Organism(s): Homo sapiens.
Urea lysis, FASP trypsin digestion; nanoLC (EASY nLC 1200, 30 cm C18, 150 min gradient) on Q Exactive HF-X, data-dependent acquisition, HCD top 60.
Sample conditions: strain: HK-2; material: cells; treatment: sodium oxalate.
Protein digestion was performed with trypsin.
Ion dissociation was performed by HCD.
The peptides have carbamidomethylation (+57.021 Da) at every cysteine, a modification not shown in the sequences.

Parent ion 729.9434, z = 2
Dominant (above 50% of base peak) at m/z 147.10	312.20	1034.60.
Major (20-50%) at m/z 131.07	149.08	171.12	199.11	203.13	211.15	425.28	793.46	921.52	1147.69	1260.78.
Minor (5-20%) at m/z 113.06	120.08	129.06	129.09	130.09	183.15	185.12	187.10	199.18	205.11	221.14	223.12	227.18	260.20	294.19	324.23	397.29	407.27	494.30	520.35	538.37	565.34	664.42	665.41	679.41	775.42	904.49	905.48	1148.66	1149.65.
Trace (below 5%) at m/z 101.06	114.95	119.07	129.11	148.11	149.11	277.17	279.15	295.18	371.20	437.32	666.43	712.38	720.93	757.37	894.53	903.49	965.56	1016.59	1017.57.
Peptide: TPLILQEVASFLK
ID confidence: 99%
Lower-ranked matches: nothing close
Precursor error: +15.7 ppm
Intensity explained: 65%
Bonds covered: 11 of 12
Source protein: Arylsulfatase L (ARSL, P51690)
Protein positions: 272-284
Protein's organism: Homo sapiens
Observed mass: 1457.872 Da
Order not fixed by the main ion series: L12-K13
Ions assigned: 260.20 = y2 +LK, 407.27 = y3 +F, 494.30 = y4 +S, 565.34 = y5 +A, 664.42 = y6 +V, 793.46 = y7 +E, 921.52 = y8 +Q, 1034.60 = y9 +L, 1147.69 = y10 +I, 1260.78 = y11 +L, 679.41 = y12(2+) +P, 199.11 = b2 +TP, 312.20 = b3 +L, 425.28 = b4 +I, 538.37 = b5 +L, 666.43 = b6 +Q, 130.09 = y1-NH3, 904.49 = y8-NH3, 1016.59 = y9-H2O, 1017.57 = y9-NH3, 294.19 = b3-H2O, 520.35 = b5-H2O, 171.12 = a2, 397.29 = a4, 720.93 = p-H2O(2+), 183.15 = int. PL-CO, 211.15 = int. PL, 227.18 = int. LI, 324.23 = int. PLI, 371.20 = int. LQE, 437.32 = int. PLIL, 120.08 = F immonium